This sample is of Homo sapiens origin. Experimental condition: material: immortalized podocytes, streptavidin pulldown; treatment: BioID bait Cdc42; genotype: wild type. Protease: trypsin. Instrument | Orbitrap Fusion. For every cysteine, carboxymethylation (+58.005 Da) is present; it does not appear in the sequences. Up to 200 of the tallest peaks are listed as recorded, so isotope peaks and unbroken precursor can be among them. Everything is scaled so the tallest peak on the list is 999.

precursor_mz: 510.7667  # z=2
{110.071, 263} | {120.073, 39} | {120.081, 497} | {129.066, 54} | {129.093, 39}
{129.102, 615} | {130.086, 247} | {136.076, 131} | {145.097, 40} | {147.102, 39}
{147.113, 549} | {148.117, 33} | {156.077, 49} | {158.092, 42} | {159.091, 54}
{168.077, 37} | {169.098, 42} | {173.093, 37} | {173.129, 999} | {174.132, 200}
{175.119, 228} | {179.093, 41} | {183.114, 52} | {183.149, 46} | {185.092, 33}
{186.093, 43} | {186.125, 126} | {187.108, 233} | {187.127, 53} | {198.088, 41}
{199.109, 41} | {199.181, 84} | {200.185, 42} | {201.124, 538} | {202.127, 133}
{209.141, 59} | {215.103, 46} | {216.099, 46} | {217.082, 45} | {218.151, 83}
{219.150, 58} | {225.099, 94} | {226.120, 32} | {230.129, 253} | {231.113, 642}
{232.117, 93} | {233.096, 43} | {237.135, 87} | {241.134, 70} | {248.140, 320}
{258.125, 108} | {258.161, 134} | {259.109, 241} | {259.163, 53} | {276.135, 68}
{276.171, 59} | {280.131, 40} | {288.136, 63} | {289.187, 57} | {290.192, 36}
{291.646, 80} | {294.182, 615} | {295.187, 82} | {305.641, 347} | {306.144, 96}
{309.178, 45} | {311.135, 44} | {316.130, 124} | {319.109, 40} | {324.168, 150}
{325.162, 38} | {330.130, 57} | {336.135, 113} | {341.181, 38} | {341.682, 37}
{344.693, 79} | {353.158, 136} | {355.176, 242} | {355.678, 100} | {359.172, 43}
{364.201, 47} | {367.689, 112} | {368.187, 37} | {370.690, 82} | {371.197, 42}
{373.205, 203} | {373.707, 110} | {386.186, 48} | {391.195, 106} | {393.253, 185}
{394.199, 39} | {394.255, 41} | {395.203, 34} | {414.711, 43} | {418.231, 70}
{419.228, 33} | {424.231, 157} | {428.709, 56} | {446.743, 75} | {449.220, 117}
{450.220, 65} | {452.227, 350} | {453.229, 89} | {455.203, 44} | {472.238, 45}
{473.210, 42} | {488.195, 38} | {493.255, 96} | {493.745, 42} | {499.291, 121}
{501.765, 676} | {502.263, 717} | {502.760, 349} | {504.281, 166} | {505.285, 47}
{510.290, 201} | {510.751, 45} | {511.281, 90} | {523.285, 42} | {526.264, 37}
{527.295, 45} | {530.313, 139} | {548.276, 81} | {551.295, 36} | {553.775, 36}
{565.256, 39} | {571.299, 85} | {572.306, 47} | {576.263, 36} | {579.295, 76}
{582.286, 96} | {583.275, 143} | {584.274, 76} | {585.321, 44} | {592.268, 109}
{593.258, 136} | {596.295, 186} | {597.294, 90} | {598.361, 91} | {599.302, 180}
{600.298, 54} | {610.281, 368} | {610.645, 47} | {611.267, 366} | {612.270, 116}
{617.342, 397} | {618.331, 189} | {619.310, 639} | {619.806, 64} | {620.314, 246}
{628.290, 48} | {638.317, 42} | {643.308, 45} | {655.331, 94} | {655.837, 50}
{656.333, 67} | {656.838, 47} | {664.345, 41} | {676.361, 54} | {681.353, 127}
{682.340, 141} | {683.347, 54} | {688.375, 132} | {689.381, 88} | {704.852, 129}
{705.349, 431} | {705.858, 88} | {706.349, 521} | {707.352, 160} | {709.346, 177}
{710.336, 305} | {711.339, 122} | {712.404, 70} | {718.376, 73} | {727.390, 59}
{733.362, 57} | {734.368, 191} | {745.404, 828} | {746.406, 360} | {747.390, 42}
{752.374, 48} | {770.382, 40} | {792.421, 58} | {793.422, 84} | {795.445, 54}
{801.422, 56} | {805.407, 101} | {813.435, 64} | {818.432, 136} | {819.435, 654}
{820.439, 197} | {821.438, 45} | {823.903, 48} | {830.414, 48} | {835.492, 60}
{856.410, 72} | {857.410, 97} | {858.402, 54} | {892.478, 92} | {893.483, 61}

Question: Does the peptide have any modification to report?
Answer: None.

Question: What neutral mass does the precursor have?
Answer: Result 1019.519 Da; calc: (m/z − 1.00728) × 2.

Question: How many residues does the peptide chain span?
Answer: 9 residues long.

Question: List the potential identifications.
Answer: QFGASHVFK (confidence 99%)

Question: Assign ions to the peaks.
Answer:
147.113  y1
294.182  y2
393.253  y3
530.313  y4
617.342  y5
309.178  y5++
688.375  y6
344.693  y6++
745.404  y7
373.205  y7++
892.478  y8
446.743  y8++
276.135  b2
628.290  b6
129.102  y1-H2O
130.086  y1-NH3
276.171  y2-H2O
727.390  y7-H2O
364.201  y7-H2O++
258.125  b2-H2O
259.109  b2-NH3
316.130  b3-NH3
386.186  b4-H2O
473.210  b5-H2O
610.281  b6-H2O
611.267  b6-NH3
305.641  b6-H2O++
709.346  b7-H2O
710.336  b7-NH3
355.176  b7-H2O++
856.410  b8-H2O
857.410  b8-NH3
428.709  b8-H2O++
248.140  a2
501.765  prec-H2O++
502.263  prec-NH3++
129.066  int. GA
198.088  int. GAS-H2O
209.141  int. HV-CO
216.099  int. GAS
225.099  int. SH
237.135  int. HV
324.168  int. SHV
353.158  int. GASH
395.203  int. ASHV
110.071  H immonium
120.081  F immonium
148.117  y1 M+1
295.187  y2 M+1
306.144  b6-H2O++ M+1
355.678  b7-H2O++ M+1
373.707  y7++ M+1
394.255  y3 M+1
502.760  prec-NH3++ M+1
612.270  b6-NH3 M+1
689.381  y6 M+1
711.339  b7-NH3 M+1
746.406  y7 M+1
893.483  y8 M+1

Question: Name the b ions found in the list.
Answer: b2 and b6.

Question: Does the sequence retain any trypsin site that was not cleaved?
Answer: It has none.

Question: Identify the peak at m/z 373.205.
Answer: The peak at m/z 373.205 is y7++: the last 7 residues (GASHVFK), charge 2+.